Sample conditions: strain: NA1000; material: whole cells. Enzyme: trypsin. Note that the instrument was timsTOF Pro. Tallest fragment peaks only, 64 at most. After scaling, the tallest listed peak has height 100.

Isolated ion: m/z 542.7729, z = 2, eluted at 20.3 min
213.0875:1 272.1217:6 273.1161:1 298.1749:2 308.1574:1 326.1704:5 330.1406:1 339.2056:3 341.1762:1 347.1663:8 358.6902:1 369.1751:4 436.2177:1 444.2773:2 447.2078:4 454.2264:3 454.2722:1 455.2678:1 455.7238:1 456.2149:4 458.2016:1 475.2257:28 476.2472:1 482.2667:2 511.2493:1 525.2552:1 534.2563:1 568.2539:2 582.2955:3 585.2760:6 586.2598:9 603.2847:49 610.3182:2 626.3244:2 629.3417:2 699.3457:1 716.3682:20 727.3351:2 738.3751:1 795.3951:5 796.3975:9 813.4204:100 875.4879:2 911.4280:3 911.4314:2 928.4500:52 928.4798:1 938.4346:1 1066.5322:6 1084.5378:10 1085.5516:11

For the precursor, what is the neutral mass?
The expression (m/z − 1.00728) × 2 evaluates to 1083.531 Da.

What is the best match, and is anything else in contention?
{"GVDPIQQGDR": "confident"}

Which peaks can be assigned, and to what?
ion	m/z
DP internal	213.0875
b3	272.1217
y2-NH3	273.1161
DPI internal	326.1704
y3-NH3	330.1406
y3	347.1663
y6(2+)	358.6902
b4	369.1751
DPIQ internal	454.2264
y8-H2O(2+)	455.7238
y8-NH3(2+)	456.2149
y4-NH3	458.2016
y4	475.2257
b5	482.2667
precursor-NH3(2+)	534.2563
y5-H2O	585.2760
y5-NH3	586.2598
y5	603.2847
b6	610.3182
y6-NH3	699.3457
y6	716.3682
b7	738.3751
b8	795.3951
y7-NH3	796.3975
y7	813.4204
y8-NH3	911.4280
y8	928.4500
precursor	1084.5378

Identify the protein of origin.
Cell shape-determining protein MreC (mreC, B8H610), residues 221 to 230.

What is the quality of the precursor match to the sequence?
Calculation gives m/z 542.7727, hence an error of +0.3 ppm.

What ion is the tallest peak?
The signal at m/z 813.4204 is annotated y7: the last 7 residues (PIQQGDR), charge 1+.